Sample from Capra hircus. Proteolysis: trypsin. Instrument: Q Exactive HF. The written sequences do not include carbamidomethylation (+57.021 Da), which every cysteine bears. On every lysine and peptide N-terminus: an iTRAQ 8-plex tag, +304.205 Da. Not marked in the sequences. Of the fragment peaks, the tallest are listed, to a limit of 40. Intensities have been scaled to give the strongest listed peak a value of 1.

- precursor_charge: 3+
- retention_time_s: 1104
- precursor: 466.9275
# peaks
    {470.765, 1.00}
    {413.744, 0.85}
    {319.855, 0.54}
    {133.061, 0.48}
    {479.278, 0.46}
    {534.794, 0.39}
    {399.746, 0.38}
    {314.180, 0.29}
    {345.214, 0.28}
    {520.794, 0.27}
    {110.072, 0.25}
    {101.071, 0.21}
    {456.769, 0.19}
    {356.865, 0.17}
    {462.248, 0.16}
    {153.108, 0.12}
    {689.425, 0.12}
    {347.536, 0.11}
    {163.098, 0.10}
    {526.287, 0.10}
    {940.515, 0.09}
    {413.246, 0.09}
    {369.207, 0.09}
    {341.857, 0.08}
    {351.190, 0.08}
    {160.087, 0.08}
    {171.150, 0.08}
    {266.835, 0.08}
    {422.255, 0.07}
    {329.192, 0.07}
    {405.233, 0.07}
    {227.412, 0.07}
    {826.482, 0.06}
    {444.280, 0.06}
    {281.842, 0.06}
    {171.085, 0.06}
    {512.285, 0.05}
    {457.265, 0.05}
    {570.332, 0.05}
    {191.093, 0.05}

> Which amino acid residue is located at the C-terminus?
Asparagine (N).

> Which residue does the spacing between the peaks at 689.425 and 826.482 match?
Taking the difference yields 137.057, in agreement with histidine (H), residue mass 137.059.

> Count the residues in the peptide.
Residues: 9.

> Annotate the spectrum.
y1 +N at 133.061, b3 +RVE at 689.425, b3²⁺ at 345.214, b4 +H at 826.482, b4²⁺ at 413.744, b5 +N at 940.515, b5²⁺ at 470.765, b6²⁺ +Q at 534.794, b4-NH3²⁺ at 405.233, b5-NH3²⁺ at 462.248, b6-NH3²⁺ at 526.287, Q immonium at 101.071, H immonium at 110.072

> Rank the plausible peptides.
  RVEHNQVVN (strong)

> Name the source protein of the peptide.
Thymopoietin (TMPO, A0A8C2NF71), residues 296 to 304.

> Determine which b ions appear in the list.
b3, b4, b5 and b6.

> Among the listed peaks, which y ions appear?
y1.

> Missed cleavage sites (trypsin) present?
1 missed: after R1.